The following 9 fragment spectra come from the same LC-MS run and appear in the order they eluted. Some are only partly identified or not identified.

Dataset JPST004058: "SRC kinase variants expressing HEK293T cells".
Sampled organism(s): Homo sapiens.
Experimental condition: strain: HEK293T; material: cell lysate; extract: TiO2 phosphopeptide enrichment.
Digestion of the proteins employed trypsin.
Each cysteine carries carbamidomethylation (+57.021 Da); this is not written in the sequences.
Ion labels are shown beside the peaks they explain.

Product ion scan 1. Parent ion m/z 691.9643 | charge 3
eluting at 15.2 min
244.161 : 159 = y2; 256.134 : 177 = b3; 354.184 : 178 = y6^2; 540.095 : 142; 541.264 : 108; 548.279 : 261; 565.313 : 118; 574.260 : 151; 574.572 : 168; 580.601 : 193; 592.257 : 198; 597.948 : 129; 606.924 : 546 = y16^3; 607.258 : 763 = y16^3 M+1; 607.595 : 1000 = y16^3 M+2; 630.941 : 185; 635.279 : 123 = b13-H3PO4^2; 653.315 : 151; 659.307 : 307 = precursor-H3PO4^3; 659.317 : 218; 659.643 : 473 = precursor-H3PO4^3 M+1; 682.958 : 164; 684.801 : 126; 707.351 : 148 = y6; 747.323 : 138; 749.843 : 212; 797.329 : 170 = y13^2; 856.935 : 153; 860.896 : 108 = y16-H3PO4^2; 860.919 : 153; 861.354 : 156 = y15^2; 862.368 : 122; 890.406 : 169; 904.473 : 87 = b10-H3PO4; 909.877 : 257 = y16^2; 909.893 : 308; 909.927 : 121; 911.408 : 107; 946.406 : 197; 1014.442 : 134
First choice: SPAPGAPTRS[+79.9663]PST[+79.9663]PAKS[+79.9663]PK
How sure: 30%
Close rivals: SPAPGAPTRS[+79.9663]PS[+79.9663]TPAKS[+79.9663]PK, 15%; SPAPGAPTRSPS[+79.9663]T[+79.9663]PAKS[+79.9663]PK, 5%

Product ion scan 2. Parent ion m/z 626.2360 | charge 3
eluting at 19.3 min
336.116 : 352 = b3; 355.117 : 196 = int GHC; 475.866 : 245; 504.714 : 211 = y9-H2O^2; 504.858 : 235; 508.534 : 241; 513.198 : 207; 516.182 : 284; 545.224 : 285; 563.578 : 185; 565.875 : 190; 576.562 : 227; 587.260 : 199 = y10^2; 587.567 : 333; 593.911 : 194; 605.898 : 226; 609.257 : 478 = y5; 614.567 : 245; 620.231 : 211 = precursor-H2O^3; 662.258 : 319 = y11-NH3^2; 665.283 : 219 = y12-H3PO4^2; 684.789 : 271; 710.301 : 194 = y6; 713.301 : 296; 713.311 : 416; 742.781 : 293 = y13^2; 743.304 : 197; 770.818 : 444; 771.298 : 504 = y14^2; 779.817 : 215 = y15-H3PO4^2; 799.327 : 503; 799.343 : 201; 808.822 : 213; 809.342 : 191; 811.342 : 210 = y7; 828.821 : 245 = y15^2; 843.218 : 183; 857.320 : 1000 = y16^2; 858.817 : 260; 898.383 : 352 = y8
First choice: YGDGGSS[+79.9663]FQSTTGHCVH
How sure: 60%
Close rivals: YGDGGS[+79.9663]SFQSTTGHCVH, 40%

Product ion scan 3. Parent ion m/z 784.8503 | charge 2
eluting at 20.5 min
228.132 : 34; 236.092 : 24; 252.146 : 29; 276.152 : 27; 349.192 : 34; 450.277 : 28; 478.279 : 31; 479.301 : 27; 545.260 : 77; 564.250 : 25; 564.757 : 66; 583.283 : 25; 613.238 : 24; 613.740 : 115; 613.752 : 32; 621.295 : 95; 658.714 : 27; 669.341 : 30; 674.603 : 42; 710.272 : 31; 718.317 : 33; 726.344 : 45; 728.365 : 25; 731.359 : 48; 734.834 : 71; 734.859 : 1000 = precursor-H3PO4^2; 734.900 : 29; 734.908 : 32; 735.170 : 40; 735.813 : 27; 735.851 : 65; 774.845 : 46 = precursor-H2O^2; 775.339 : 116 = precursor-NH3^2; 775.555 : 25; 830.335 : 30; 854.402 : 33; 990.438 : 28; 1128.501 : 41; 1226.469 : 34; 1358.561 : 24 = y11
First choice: AHQITDESLES[+79.9663]TR at M+2
How sure: 10%
Close rivals: AHQITDES[+79.9663]LESTR at M+2, 10%; AHQIT[+79.9663]DESLESTR at M+2, 5%

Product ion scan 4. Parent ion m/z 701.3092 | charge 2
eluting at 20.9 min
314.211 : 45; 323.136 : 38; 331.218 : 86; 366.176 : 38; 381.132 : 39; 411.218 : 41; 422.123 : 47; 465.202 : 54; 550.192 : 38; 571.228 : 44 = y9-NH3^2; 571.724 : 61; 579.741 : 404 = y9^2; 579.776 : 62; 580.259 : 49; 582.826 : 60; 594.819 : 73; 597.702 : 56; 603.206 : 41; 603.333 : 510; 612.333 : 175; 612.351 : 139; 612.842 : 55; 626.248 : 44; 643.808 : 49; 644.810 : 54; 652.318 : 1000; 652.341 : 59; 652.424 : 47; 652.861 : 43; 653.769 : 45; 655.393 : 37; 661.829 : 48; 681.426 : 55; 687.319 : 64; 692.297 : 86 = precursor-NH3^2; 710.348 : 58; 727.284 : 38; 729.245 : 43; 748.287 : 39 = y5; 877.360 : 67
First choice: LEPNAQAQMY[+79.9663]R at M+1
How sure: 35%

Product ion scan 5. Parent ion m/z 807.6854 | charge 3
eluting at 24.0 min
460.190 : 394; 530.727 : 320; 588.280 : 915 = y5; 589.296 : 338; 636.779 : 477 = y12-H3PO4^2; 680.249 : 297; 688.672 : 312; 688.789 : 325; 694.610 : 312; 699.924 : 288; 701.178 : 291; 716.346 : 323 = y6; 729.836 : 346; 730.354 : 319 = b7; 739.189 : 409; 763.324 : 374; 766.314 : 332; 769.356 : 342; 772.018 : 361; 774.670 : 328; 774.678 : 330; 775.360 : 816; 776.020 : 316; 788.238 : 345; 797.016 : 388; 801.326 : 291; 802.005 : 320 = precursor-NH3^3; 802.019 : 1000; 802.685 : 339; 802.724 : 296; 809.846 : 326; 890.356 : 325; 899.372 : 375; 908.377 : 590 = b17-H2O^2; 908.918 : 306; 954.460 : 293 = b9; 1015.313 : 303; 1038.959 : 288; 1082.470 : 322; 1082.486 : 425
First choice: EEASLLSHSPGTSNQS[+79.9663]QPCSPK
How sure: 30%
Close rivals: EEASLLSHSPGTS[+79.9663]NQSQPCSPK, 20%

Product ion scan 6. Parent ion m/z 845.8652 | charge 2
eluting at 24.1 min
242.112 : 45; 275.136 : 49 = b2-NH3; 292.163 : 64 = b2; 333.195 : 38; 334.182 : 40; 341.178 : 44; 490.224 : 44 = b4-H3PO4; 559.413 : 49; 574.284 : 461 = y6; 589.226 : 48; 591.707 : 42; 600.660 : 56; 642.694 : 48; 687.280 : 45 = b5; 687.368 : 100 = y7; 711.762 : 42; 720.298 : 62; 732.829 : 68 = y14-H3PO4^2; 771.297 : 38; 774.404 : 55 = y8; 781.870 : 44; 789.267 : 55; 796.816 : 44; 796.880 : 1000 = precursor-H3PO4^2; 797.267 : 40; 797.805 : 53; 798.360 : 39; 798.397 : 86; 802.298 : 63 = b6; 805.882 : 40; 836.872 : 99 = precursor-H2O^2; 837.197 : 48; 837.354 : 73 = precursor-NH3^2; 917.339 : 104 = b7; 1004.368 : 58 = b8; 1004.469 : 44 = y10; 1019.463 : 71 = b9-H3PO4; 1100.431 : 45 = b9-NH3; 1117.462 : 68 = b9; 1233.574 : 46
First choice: KYS[+79.9663]EVDDSLPSGGEK
How sure: 70%
Close rivals: KY[+79.9663]SEVDDSLPSGGEK, 30%

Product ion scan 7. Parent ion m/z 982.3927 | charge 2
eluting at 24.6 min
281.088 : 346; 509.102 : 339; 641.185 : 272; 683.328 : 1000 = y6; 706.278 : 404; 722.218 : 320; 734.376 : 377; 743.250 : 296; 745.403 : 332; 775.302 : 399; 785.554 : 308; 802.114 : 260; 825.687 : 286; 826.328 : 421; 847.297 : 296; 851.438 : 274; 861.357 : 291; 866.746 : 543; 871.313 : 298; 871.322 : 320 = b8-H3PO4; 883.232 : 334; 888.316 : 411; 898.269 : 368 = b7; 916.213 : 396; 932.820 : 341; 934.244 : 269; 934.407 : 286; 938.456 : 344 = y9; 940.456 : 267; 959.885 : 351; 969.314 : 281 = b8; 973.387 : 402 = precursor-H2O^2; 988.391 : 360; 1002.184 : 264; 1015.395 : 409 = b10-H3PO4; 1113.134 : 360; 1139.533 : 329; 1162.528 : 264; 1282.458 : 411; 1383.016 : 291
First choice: DEDS[+79.9663]LEEAGSPAPGPCPR
How sure: 75%

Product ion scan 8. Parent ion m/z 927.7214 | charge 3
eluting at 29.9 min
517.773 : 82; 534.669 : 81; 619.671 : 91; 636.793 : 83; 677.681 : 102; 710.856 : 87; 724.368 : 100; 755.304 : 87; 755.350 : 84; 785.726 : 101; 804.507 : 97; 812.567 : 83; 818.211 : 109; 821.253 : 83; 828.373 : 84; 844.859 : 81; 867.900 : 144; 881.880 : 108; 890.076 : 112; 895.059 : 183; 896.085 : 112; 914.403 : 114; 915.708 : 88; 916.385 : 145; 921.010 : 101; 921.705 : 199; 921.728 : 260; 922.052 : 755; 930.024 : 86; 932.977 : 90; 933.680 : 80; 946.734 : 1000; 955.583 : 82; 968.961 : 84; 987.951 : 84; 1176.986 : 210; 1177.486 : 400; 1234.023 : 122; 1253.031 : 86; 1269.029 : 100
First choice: no peptide assigned

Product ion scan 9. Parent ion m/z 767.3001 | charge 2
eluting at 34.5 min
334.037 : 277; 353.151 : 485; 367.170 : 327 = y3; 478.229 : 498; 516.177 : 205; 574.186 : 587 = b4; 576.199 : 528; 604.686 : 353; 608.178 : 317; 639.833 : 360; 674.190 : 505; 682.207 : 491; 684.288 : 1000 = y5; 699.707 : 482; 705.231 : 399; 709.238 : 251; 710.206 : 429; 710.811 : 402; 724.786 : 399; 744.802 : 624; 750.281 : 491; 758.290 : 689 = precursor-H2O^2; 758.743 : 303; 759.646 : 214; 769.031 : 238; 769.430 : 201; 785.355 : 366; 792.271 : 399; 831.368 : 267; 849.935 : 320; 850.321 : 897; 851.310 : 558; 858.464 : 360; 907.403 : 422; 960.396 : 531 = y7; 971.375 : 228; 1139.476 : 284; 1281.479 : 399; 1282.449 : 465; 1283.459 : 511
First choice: S[+79.9663]KDYEFMWNPH
How sure: 80%
Close rivals: SKDY[+79.9663]EFMWNPH, 20%